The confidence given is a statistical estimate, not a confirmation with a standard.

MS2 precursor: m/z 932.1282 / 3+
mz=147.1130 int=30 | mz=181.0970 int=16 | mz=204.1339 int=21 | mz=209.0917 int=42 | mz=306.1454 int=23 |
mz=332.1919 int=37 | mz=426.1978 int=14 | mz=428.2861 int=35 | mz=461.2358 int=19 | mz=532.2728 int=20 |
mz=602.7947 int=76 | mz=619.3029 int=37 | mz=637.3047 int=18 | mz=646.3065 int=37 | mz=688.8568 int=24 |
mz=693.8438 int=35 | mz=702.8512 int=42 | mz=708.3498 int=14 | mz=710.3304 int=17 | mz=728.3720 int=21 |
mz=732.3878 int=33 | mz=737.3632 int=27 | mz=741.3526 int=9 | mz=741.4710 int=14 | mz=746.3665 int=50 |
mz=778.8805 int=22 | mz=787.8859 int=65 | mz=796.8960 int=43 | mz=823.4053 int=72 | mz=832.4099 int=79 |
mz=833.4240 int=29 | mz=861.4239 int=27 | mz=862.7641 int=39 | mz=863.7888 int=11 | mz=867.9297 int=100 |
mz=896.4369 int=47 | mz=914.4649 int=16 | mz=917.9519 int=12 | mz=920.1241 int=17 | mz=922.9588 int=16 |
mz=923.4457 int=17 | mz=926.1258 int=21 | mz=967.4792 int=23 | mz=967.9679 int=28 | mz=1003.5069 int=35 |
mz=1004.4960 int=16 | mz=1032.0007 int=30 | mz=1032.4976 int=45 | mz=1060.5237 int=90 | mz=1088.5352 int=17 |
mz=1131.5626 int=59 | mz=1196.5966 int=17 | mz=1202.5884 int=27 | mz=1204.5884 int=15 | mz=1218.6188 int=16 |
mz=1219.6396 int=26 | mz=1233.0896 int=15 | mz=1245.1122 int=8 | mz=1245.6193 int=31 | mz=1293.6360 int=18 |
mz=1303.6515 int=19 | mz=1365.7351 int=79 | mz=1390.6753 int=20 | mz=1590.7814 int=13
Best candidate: [Gln->pyro-Glu]-QPPPPAHRGPADSLSTAAGAAELSAEGAGK
Estimated confidence: confident, 99%
Other possibilities: none close
Elemental formula: C119H188N36O42
Error: -1.9 ppm
Taxon: Homo sapiens
Observed mass: 2793.363 Da
Fragment assignments: 147.1130 (y1 +K); 204.1339 (y2 +G); 332.1919 (y4 +GA); 461.2358 (y5 +E); 532.2728 (y6 +A); 619.3029 (y7 +S); 732.3878 (y8 +L); 861.4239 (y9 +E); 1003.5069 (y11 +AA); 1060.5237 (y12 +G); 1131.5626 (y13 +A); 1202.5884 (y14 +A); 1303.6515 (y15 +T); 1390.6753 (y16 +S); 1590.7814 (y18 +SL); 1196.5966 (y26^2); 1245.1122 (y27^2 +P); 1293.6360 (y28^2 +P); 862.7641 (y28^3); 209.0917 (b2 +[Gln->pyro-Glu]-QP); 306.1454 (b3 +P); 708.3498 (b7); 1204.5884 (b12); 602.7947 (b12^2); 646.3065 (b13^2 +S); 702.8512 (b14^2 +L); 746.3665 (b15^2 +S); 796.8960 (b16^2 +T); 832.4099 (b17^2 +A); 867.9297 (b18^2 +A); 896.4369 (b19^2 +G); 967.4792 (b21^2 +AA); 1032.0007 (b22^2 +E); 1088.5352 (b23^2 +L); 914.4649 (y10-18); 637.3047 (b13-18^2); 693.8438 (b14-18^2); 737.3632 (b15-18^2); 787.8859 (b16-18^2); 823.4053 (b17-18^2); 922.9588 (b20-18^2); 923.4457 (b20-17^2); 181.0970 (a2); 926.1258 (precursor-18^3); 1032.4976 (b22^2+i)

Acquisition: The sample was obtained from Homo sapiens. Peptides were generated by digestion with trypsin. MS2 fragmentation method: HCD.